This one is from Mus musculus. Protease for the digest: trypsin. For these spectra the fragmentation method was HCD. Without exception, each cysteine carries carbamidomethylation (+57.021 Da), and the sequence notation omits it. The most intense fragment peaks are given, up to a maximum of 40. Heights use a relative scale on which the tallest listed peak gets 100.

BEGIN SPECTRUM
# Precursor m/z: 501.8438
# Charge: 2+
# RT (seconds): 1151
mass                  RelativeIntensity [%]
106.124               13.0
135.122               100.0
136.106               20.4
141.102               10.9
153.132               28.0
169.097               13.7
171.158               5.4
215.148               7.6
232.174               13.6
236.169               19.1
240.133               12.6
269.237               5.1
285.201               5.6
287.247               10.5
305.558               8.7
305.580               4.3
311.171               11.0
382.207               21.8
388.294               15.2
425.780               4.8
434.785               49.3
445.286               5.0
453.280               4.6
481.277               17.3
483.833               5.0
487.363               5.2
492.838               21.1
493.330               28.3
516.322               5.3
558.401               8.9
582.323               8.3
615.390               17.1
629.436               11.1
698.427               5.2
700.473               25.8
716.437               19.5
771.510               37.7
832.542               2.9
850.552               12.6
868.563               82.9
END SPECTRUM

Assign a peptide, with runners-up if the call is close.
K(+6.02)PAAAAVTK(+6.02)K(+6.02) (0.99)

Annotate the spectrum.
135.122 -> y1-H2O, 868.563 -> y9, 434.785 -> y9²⁺, 771.510 -> y8, 493.330 -> p-NH3²⁺, 153.132 -> y1, 700.473 -> y7, 382.207 -> internal PAAAA, 492.838 -> p-H2O²⁺, 136.106 -> y1-NH3, 716.437 -> b8, 236.169 -> internal TK(+6.02), 481.277 -> internal PAAAAV, 615.390 -> b7, 388.294 -> y3, 169.097 -> internal PA, 232.174 -> b2, 240.133 -> internal PAA, 850.552 -> b9, 629.436 -> y6, 311.171 -> internal PAAA, 141.102 -> internal PA-CO, 287.247 -> y2, 558.401 -> y5, 215.148 -> b2-NH3, 285.201 -> b3-H2O, 516.322 -> b6, 698.427 -> b8-H2O, 487.363 -> y4, 269.237 -> y2-H2O, 445.286 -> b5, 425.780 -> b9²⁺, 832.542 -> b9-H2O

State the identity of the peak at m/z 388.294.
The annotation at m/z 388.294 is y3, which stands for the last 3 residues (TKK), charge 1+.

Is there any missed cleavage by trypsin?
None.

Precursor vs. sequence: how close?
The m/z calculates to 501.8439, so the error is -0.1 ppm.

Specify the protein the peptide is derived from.
Histone H1.2 (H1-2, P15864), residues 160 to 169.